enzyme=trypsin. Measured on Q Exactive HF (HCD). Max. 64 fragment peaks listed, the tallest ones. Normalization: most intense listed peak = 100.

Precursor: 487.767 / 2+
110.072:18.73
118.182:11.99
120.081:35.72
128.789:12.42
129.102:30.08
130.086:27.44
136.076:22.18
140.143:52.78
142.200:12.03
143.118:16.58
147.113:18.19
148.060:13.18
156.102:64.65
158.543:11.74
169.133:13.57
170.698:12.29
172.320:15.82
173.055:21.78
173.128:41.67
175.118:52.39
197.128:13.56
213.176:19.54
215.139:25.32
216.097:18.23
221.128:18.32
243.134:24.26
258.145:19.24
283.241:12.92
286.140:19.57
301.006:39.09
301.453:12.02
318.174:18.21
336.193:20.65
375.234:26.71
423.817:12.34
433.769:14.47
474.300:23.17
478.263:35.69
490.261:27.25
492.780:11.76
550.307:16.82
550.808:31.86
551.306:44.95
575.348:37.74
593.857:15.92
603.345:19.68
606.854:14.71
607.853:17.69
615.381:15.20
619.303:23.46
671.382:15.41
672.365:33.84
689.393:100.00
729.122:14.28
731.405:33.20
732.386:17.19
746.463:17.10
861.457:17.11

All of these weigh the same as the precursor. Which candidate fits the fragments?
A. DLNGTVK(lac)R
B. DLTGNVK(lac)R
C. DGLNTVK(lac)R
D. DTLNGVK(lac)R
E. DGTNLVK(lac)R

C; DGLNTVK(lac)R. Matched b and y ions by option: 4 for A, 3 for B, 7 for C, 3 for D and 4 for E.

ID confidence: 90%
Fragment ions: y_1 = 175.118 | y_2 = 375.234 | y_3 = 474.300 | y_4 = 575.348 | y_5 = 689.393 | b_2 = 173.055 | b_3 = 286.140 | y_5-H2O = 671.382 | y_5-NH3 = 672.365 | y_5-H2O++ = 336.193 | a_3 = 258.145